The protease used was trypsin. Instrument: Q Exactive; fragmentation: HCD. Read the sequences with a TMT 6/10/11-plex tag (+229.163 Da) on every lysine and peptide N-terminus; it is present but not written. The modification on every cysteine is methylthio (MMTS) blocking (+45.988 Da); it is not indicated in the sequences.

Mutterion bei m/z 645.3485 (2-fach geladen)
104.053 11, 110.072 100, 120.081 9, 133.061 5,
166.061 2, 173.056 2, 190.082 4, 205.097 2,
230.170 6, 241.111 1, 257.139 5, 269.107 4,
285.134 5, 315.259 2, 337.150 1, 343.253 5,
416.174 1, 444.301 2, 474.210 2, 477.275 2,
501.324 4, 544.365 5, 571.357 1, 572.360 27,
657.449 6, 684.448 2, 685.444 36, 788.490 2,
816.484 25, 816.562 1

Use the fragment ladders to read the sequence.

A neutral mass of 1288.682 Da follows from the precursor at m/z 645.3485 with charge 2+.

y ladder, read from the C-terminal end, beginning with water plus a proton (19.018):
y1 133.061: +114.043 = N
y2 190.082: +57.021 = G
y3 337.150: +147.068 = F
y4 474.210: +137.060 = H
Taking the last y ion from MH+ leaves 815.48 = an unassigned stretch

b-ion series, N-terminus onward, starting at 1.007 (a proton):
b1 343.253: +342.246 = L/I with the terminal +229.16
b2 444.301: +101.048 = T
b3 501.324: +57.023 = G
b4 572.360: +71.036 = A
b5 685.444: +113.084 = L/I
b6 816.484: +131.040 = M

This spectrum was matched to LTGAIMHFGN, which has a computed mass of 1288.680 Da. The mass differences alone cannot distinguish L from I.

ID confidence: very strong
Peak assignments:
ion	m/z
y1	133.061
y2	190.082
y3	337.150
y4	474.210
b1	343.253
b2	444.301
b3	501.324
b4	572.360
b5	685.444
b6	816.484
b7²⁺	477.275
y2-NH3	173.056
a1	315.259
a4	544.365
a5	657.449
a6	788.490
int. FG	205.097
int. MH-CO	241.111
int. HF-CO	257.139
int. MH	269.107
int. HF	285.134
int. MHF	416.174
M immonium	104.053
H immonium	110.072
F immonium	120.081
whole tag	230.170